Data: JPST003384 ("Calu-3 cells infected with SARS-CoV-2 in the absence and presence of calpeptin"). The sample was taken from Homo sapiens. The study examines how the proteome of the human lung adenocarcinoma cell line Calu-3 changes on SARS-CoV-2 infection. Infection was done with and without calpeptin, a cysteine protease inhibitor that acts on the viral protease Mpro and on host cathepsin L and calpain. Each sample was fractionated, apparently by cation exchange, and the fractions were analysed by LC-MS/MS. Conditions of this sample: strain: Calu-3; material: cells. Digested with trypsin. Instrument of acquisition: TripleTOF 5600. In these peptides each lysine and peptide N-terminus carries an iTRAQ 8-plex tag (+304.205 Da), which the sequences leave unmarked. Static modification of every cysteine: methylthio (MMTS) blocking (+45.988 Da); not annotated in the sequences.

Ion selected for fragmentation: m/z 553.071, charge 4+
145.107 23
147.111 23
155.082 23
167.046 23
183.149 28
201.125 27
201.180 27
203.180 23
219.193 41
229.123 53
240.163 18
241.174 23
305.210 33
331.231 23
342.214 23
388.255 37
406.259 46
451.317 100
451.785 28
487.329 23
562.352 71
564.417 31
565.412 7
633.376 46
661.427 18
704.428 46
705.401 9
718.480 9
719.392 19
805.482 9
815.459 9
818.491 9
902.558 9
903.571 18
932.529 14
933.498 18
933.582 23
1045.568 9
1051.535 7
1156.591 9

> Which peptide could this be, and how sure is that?
1. TVGAALDILCPSGPIK	very strong, 99%

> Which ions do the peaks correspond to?
305.210 tag ion, 331.231 y3 2+, 406.259 b1, 451.317 y1, 451.785 y6 2+, 562.352 b3, 633.376 b4, 704.428 b5, 718.480 y4, 815.459 y13-H2O 2+, 902.558 y6, 932.529 b7